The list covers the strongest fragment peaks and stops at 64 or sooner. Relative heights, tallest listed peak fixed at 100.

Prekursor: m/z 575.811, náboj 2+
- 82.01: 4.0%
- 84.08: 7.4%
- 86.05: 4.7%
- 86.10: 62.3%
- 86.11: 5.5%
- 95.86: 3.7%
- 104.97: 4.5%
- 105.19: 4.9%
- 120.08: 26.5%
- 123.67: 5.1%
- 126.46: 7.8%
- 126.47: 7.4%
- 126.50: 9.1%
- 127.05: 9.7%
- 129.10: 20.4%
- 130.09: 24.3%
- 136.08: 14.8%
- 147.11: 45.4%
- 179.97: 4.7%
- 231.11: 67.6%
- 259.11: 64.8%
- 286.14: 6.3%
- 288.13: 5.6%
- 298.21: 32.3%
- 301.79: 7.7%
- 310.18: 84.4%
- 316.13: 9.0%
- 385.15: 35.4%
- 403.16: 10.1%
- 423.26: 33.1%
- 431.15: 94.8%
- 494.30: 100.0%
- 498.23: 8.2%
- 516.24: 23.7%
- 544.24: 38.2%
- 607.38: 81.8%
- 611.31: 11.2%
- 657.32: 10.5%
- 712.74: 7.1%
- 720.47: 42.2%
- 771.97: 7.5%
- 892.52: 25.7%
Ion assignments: y1+ +K = 147.11; y2+ +Y = 310.18; y3+ +L = 423.26; y4+ +A = 494.30; y5+ +L = 607.38; y6+ +L = 720.47; y8+ +GD = 892.52; b2+ +[-17.0265]-QF = 259.11; b3+ +G = 316.13; b4+ +D = 431.15; b5+ +L = 544.24; b6+ +L = 657.32; y1-H2O+ = 129.10; y1-NH3+ = 130.09; a2+ = 231.11; a3+ = 288.13; a4+ = 403.16; a5+ = 516.24; internal GDL = 286.14; internal LLA = 298.21; immonium K-NH3 = 84.08; immonium L/I = 86.10; immonium F = 120.08; immonium Y = 136.08
Hits:
1. [-17.0265]-QFGDLLALYK [0.99]
PTMs: cyclisation to pyroglutamate on the N-terminus
Formula: C56H83N11O15
Calculated monoisotopic mass: 1149.6070 Da
Matched intensity: 86%
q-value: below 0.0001
From protein: DNA replication complex GINS protein PSF1 (SMACR_05732, A0A8S8ZHX9)
Residues: 198-207
Observed mass: 1149.607 Da

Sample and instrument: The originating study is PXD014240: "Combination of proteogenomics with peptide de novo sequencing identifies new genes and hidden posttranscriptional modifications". The material is from Sordaria macrospora. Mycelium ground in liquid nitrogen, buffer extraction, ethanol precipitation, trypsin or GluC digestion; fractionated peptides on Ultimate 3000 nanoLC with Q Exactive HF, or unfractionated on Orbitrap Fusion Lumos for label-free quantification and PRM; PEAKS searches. The sample: strain: R19027 (wild type); genotype: wild type; genome: PRJNA391581; material: mycelium; time: 7 days; medium: BMM liquid medium; method: trypsin digestion, pH 8. Proteolysis: trypsin.